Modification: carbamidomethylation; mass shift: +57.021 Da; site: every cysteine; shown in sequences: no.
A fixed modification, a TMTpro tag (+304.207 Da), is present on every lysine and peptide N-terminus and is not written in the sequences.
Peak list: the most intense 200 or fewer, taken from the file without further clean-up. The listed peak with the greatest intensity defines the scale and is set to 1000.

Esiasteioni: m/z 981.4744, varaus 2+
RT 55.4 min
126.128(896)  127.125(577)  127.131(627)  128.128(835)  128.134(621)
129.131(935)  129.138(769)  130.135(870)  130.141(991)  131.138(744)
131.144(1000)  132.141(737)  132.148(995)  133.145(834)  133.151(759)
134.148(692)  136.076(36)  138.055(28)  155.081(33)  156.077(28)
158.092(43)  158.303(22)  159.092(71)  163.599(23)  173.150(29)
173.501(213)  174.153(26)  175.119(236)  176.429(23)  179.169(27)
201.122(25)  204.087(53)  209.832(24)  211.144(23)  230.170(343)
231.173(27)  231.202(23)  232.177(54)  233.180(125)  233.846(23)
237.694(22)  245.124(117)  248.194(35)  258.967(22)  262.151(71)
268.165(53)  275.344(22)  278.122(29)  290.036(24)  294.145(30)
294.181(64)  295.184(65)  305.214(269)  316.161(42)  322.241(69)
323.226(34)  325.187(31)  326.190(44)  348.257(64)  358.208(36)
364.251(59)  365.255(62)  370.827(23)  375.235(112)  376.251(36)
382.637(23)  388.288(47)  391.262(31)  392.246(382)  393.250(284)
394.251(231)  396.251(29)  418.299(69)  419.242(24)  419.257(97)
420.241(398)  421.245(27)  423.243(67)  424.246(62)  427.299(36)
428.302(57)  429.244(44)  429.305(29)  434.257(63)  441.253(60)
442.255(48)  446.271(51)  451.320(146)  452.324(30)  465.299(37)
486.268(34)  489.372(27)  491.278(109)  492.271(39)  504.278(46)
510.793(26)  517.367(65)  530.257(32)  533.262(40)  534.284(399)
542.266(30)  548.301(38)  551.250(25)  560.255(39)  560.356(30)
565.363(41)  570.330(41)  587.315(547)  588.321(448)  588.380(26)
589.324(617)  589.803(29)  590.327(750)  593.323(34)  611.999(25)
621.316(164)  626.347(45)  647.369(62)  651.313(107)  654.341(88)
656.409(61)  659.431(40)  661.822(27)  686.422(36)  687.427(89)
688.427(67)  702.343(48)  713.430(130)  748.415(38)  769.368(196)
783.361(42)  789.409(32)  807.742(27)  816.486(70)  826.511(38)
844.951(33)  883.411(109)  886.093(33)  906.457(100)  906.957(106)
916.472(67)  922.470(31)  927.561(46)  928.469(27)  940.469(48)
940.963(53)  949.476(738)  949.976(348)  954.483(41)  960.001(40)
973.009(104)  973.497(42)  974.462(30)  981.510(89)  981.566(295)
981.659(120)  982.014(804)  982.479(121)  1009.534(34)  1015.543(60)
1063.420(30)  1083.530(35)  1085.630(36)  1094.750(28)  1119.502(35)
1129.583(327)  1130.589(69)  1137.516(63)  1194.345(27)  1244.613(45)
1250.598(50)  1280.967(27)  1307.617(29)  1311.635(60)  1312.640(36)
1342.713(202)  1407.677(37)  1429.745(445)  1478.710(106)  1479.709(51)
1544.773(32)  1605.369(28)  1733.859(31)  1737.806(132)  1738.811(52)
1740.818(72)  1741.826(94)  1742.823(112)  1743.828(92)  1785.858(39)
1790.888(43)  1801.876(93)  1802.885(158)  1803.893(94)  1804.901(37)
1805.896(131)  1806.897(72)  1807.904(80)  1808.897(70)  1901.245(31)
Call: DAYDNVTIDM(+15.99)ELSR (almost certain, 99%)
Modifications: oxidation on M10
Elemental formula: C76[13C]7H133N19[15N]2O31S
Calculated mass: 1960.9373 Da
Bonds covered: 11 of 13
Taxon: Rattus norvegicus
Neutral mass: 1960.934 Da
Annotated peaks:
ion	m/z
tag reporter	126.128
tag reporter	127.125
tag reporter	127.131
tag reporter	128.128
tag reporter	128.134
tag reporter	129.131
tag reporter	129.138
tag reporter	130.135
tag reporter	130.141
tag reporter	131.138
tag reporter	131.144
tag reporter	132.141
tag reporter	132.148
tag reporter	133.145
tag reporter	133.151
tag reporter	134.148
immonium Y	136.076
y1-NH3	158.092
y1	175.119
y2-NH3	245.124
y2	262.151
intact tag	305.214
y3-NH3	358.208
y3	375.235
a1	392.246
b1	420.241
b1 isotope	421.245
y4-H2O	486.268
b2	491.278
y4	504.278
y5-CH4SO	587.315
a3	626.347
y5	651.313
b3	654.341
y6-CH4SO	702.343
b4	769.368
b5	883.411
y8-CH4SO	916.472
parent-CH4SO^2+	949.476
parent-CH4SO^2+ isotope	949.976
y9-CH4SO	1015.543
b7	1083.530
y10-CH4SO	1129.583
y10-CH4SO isotope	1130.589
y11-CH4SO	1244.613
b9	1311.635
b9 isotope	1312.640
y12-CH4SO	1407.677
y13-CH4SO	1478.710
y13-CH4SO isotope	1479.709

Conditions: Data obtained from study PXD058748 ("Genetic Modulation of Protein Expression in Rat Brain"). Sample species: Rattus norvegicus. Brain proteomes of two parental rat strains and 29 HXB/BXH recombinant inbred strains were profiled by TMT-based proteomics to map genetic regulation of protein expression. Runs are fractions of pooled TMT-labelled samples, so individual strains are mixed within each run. Experimental condition: material: whole brain. The digest was prepared with trypsin. The mass spectrometer used was Orbitrap Fusion, with HCD as the fragmentation method.